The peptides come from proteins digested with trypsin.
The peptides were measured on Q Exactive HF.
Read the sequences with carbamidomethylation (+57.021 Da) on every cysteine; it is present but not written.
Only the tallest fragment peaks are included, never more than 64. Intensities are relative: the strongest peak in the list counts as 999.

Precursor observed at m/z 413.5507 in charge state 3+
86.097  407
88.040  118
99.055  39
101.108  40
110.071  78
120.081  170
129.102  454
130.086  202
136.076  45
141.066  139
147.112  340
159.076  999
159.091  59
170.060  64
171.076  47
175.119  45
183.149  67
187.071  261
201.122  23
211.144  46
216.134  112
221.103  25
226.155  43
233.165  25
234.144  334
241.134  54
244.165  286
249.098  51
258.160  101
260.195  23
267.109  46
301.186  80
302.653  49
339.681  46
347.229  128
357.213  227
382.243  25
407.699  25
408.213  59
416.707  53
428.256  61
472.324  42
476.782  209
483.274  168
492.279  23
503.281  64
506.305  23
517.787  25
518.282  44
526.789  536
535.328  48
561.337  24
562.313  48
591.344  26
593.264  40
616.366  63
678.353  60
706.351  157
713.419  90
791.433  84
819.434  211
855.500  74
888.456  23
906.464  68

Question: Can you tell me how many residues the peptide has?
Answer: 11 residues long.

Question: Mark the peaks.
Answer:
159.076  a_2+
526.789  y_9++
129.102  y_1-H2O+
86.097  immonium L/I
147.112  y_1+
234.144  y_2+
187.071  b_2+
130.086  y_1-NH3+
120.081  immonium F
483.274  y_8++
347.229  y_3+
88.040  a_1+
216.134  y_2-H2O+
562.313  y_10++
101.108  immonium K
517.787  y_9-H2O++
382.243  y_6++
201.122  internal-LS

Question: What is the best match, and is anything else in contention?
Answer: DASSDRFILSK (confidence 99%)